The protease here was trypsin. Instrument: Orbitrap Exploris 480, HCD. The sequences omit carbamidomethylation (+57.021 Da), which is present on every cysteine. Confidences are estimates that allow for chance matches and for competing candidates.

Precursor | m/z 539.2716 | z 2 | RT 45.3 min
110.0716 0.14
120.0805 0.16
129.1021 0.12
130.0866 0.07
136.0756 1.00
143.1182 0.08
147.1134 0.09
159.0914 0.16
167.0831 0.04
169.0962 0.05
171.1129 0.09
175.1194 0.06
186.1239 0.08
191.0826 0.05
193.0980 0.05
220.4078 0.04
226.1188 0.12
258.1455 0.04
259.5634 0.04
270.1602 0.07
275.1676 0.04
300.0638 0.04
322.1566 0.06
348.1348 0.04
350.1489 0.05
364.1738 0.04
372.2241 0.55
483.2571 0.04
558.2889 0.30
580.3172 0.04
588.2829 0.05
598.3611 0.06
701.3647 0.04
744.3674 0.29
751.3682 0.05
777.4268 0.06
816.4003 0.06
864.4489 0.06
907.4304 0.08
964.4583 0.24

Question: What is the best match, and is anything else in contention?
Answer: {"LGYWGEPQK": "99%"}

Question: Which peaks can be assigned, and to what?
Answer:
147.1134: y1
372.2241: y3
558.2889: y5
744.3674: y6
907.4304: y7
964.4583: y8
171.1129: b2
129.1021: y1-H2O
130.0866: y1-NH3
258.1455: y2-NH3
483.2571: y4-H2O
364.1738: y6-NH3++
143.1182: a2
226.1188: internal-PQ
322.1566: internal-YW-CO
350.1489: internal-YW
136.0756: imm. Y
159.0914: imm. W

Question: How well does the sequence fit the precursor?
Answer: The mass error is -0.4 ppm, as the calculated m/z is 539.2718.